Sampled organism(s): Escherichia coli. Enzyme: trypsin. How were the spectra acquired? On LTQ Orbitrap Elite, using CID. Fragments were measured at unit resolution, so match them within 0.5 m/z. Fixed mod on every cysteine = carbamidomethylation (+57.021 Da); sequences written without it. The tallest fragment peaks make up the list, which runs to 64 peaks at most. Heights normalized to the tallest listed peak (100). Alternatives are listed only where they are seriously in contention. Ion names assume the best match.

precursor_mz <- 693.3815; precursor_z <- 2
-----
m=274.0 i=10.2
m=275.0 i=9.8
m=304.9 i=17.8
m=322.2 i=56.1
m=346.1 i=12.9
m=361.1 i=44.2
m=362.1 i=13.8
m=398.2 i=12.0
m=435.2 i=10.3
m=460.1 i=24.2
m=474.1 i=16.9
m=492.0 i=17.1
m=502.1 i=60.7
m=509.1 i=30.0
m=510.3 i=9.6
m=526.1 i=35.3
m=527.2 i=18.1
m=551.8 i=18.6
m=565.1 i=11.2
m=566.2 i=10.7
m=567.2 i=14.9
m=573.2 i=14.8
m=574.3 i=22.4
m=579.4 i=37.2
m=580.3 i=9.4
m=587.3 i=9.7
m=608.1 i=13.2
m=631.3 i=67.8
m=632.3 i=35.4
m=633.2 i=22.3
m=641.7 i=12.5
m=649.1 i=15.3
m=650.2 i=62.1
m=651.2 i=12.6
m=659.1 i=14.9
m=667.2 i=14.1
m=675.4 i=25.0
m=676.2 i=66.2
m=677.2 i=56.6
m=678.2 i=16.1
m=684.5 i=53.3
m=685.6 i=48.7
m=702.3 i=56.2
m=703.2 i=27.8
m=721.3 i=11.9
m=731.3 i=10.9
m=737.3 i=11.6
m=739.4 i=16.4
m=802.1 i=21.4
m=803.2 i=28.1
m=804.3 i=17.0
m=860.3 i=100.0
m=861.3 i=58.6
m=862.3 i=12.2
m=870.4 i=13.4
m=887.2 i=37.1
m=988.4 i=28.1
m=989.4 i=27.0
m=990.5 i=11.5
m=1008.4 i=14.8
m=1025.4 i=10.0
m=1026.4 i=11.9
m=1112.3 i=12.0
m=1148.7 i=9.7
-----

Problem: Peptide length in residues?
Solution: 14 residues long.

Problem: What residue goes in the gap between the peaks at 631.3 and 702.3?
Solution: Observed 71.0, residue mass 71.0, matched to alanine (A).

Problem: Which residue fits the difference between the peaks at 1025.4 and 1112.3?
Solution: The spacing comes out at 86.9. That corresponds to serine (S), residue mass 87.0.

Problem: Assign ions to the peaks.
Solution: y2 +VR at 274.0, y3 +S at 361.1, y4 +V at 460.1, y5 +N at 574.3, y6 +G at 631.3, y7 +A at 702.3, y8 +T at 803.2, y9 +G at 860.3, y10 +Q at 988.4, y11^2+ +N at 551.8, b4 at 398.2, b5 +Q at 526.1, b11 at 1025.4, b12 +S at 1112.3, b5-NH3 at 509.1, b6-H2O at 565.1, b7-NH3 at 667.2, b8-H2O at 737.3, b11-NH3 at 1008.4, prec-H2O^2+ at 684.5, y3 isotope at 362.1, b5-NH3 isotope at 510.3, y6 isotope at 632.3, y7 isotope at 703.2, y8 isotope at 804.3, y9 isotope at 861.3

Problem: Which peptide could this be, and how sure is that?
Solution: LGLNQGTAGNVSVR (confident)

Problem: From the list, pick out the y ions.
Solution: y2, y3, y4, y5, y6, y7, y8, y9, y10 and y11.

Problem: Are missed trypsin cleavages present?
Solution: Missed sites: 0.

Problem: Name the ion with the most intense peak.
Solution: It is y9 at m/z 860.3: the last 9 residues (GTAGNVSVR), charge 1+.

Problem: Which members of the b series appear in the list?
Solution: b4, b5, b11 and b12.